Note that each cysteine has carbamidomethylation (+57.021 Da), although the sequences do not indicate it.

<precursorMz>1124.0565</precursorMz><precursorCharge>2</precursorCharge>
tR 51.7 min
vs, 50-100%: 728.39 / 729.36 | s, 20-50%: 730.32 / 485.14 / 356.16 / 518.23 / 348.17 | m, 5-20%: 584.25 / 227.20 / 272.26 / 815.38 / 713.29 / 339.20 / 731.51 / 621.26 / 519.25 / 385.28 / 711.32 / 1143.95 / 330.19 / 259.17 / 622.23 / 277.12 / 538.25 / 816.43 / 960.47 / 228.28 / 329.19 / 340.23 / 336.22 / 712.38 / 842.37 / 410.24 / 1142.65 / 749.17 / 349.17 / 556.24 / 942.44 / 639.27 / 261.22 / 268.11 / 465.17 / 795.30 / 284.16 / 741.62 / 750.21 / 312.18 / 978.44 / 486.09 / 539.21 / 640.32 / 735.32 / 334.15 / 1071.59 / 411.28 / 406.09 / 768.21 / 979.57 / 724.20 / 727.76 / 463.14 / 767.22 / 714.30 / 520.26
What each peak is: y2 (272.26); b4 (329.19); y3 (385.28); b8-H2O (795.30); y7 (815.38); y7 13C (816.43); y8 (978.44)
Candidate peptides:
1. VAGTPEEEVEPMYGPLYLPR	probable, 90%
Share of listed intensity explained: 9%
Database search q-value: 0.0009
Protein's organism: Bacillus subtilis
Residues whose order the peaks leave open: V1-T4, P5-M12, G14-Y17, P19-R20

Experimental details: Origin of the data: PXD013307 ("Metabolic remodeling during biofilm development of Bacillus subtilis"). Sample from Bacillus subtilis subsp. subtilis NCIB 3610 = ATCC 6051 = DSM 10. The sample: strain: NCIB 3610; material: pellicle biofilm cells; time: 28 h. Digested with trypsin. Ion dissociation was performed by HCD. Fragment m/z values are accurate only to about 0.5.